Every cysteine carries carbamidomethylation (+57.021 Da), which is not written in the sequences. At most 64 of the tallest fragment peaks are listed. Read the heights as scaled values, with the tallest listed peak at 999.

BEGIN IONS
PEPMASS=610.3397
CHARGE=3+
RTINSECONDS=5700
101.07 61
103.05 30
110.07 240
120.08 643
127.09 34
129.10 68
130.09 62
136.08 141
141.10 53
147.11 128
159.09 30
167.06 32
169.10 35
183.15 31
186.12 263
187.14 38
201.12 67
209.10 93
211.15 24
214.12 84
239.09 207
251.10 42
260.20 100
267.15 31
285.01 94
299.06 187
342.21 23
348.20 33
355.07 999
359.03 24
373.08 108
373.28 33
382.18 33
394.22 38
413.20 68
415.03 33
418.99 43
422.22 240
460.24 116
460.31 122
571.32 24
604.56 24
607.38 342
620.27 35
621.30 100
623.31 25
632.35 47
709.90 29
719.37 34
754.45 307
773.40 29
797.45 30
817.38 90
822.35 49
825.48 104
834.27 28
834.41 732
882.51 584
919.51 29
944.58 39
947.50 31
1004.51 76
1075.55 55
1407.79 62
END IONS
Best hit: NVAHPISDIGAFFSLLK
How sure: 0.90
Molecular formula: C86H133N21O23
Theoretical neutral mass: 1827.9883 Da
Precursor mass error: +4.9 ppm
Explained intensity: 64%
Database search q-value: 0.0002
Residues the ladder does not order: N1-V2, A3-H4, P5-I6, S7-D8
Explained peaks: b8 834.41, imm(F) 120.08, y8 882.51, y5 607.38, y6 754.45, a2 186.12, b4 422.22, imm(H) 110.07, y1 147.11, y4 460.31, y7 825.48, y2 260.20, AH internal 209.10, b8-NH3 817.38, b2 214.12, b10 1004.51, PISD internal 413.20, y1-H2O 129.10, IS internal 201.12, y1-NH3 130.09, y13 1407.79, b11 1075.55, b6 632.35, a4 394.22, y3^2 187.14, y3 373.28, FFS internal 382.18, b9 947.50, b3-H2O 267.15, PI-CO internal 183.15, a9 919.51, PI internal 211.15

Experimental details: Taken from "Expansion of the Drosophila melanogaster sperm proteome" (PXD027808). The biological material was derived from Drosophila melanogaster. Sample conditions: strain: w1118; material: sperm from seminal vesicles; time: 7 days old; medium: cornmeal medium. Protein cleavage by trypsin. Run on Q Exactive.